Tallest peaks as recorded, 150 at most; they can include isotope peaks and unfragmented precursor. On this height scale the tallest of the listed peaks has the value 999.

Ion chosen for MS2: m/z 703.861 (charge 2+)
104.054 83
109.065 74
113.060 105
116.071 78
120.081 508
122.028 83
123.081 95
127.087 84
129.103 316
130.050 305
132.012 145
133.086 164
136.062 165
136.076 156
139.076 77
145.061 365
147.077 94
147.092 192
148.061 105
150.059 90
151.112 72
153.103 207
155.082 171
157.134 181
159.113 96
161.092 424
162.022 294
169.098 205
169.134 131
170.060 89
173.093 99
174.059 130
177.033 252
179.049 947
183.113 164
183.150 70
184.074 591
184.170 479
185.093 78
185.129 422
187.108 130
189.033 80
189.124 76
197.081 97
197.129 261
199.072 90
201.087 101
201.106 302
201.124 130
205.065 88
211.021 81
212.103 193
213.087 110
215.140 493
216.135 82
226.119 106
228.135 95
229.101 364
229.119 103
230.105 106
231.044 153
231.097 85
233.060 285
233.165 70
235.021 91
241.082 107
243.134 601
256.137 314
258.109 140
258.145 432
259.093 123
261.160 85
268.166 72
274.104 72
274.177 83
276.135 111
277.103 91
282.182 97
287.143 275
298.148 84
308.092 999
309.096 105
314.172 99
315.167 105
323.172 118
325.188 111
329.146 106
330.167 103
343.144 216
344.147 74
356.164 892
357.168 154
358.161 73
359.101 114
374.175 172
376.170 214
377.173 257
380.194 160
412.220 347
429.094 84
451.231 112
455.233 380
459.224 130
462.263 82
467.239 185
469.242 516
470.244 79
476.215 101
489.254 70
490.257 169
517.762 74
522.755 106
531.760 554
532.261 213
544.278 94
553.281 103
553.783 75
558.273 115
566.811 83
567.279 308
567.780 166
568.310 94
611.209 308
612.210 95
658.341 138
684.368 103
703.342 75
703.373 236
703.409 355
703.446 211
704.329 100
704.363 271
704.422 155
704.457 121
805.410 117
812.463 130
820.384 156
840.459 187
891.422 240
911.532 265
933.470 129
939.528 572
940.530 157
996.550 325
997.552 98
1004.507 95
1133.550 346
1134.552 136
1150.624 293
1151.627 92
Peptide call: IESKEAFQEALAA
ID confidence: almost certain
Lower-ranked matches: n/a
Mods: none | Chemical formula: C62H99N15O22 | Explained intensity: 16% | Backbone bonds with an ion: 8 of 12 | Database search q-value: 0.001 | Observed mass: 1405.707 Da
Explained peaks:
  161.09 y2+
  274.18 y3+
  243.13 b2+
  330.17 b3+
  658.34 b6+
  805.41 b7+
  933.47 b8+
  467.24 b8++
  531.76 b9++
  1133.55 b10+
  567.28 b10++
  522.76 b9-H2O++
  558.27 b10-H2O++
  215.14 a2+
  120.08 Imm-F
  532.26 b9++ isotope
  567.78 b10++ isotope
  1134.55 b10+ isotope

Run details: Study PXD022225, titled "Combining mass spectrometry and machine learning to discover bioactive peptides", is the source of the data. The sample under study is from Mus musculus. Measurement was carried out with no protease digestion. Fragment ions were generated by HCD.